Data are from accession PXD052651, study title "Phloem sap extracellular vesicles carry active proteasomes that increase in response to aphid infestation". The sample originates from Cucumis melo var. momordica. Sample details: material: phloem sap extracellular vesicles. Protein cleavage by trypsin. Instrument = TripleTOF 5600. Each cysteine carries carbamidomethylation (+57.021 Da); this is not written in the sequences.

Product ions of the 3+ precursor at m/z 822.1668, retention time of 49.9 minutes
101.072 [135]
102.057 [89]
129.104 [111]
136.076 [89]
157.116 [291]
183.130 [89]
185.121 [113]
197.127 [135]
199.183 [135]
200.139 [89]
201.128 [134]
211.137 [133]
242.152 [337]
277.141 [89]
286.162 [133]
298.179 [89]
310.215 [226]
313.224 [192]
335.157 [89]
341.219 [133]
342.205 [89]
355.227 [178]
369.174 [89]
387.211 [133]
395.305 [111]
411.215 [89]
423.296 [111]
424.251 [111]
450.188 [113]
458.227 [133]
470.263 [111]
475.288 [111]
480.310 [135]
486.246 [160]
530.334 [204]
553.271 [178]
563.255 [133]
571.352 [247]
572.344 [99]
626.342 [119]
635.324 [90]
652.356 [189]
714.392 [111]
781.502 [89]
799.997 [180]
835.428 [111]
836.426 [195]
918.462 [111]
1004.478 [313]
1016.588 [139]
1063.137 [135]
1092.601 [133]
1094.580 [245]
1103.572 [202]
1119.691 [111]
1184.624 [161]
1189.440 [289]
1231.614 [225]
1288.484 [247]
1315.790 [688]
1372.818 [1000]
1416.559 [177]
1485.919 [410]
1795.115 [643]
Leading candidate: ALGVETVPVLIGPVSYLLLSKPAK [very likely, 90%]
Molecular formula: C117H198N26O31
Calculated mass: 2463.4716 Da
Error: +2.8 ppm
Explained intensity: 43%
Cleavages seen: 10 of 23
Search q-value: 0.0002
From protein: 5-methyltetrahydropteroyltriglutamate--homocysteine S-methyltransferase (E5676_scaffold257G00590, A0A5D3D5D6)
Peak identities:
102.057	imm(E)
129.104	y1-H2O
136.076	imm(Y)
200.139	y2-H2O
242.152	b3
298.179	y3-NH3
310.215	internal-PVL
313.224	a4
341.219	b4
423.296	internal-PVLI
470.263	b5
530.334	y5
652.356	b7-H2O
799.997	y15++
1119.691	y10
1315.790	y12
1372.818	y13
1485.919	y14
1795.115	y17